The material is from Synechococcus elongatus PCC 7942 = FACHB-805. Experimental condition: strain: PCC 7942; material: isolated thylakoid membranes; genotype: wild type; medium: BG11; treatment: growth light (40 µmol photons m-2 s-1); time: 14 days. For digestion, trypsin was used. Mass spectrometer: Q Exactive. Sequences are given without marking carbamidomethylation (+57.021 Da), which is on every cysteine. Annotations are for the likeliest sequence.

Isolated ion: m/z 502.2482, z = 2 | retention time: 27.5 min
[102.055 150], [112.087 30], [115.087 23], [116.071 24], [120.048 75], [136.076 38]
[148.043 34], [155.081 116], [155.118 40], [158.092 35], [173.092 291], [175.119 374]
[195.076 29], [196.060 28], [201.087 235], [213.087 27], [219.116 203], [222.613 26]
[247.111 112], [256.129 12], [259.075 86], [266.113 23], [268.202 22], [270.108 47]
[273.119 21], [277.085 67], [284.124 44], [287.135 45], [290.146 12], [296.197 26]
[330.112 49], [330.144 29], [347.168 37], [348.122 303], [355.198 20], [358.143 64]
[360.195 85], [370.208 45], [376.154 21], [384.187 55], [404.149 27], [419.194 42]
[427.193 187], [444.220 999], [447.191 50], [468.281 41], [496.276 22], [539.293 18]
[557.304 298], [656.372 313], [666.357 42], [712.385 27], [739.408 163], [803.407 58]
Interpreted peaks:
mz,ion
444.22,y4
175.12,y1
656.37,y6
348.12,b3
557.30,y5
173.09,a2
201.09,b2
219.12,M(+15.99)V-CO internal
427.19,y4-NH3
739.41,y7-CH4SO
102.06,imm(E)
155.08,PG internal
247.11,M(+15.99)V internal
259.08,EM(+15.99)-H2O internal
360.20,M(+15.99)VI internal
277.09,EM(+15.99) internal
358.14,EM(+15.99)V-H2O internal
803.41,y7
447.19,b4
330.11,b3-H2O
270.11,PGD internal
284.12,b3-CH4SO
419.19,a4
347.17,y3
158.09,y1-NH3
112.09,imm(R-NH3)
330.14,y3-NH3
222.61,y4^2+
496.28,b5-CH4SO
376.15,EM(+15.99)V internal
273.12,y2-NH3
539.29,y5-H2O
290.15,y2
Rank 1: AEM(+15.99)VIPGDR
How sure: confident, 99%
Modified residues: oxidation on M3
Chemical formula: C41H70N12O15S
Precursor mass error: +1.4 ppm
Explained intensity: 87%
Cleavages seen: 7 of 8
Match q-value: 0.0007
Protein match: Elongation factor Tu (tuf, P33171)
Residues: 363-371
Precursor neutral mass: 1002.482 Da
Termini: one end was not made by the enzyme
Residues the ladder does not order: A1-E2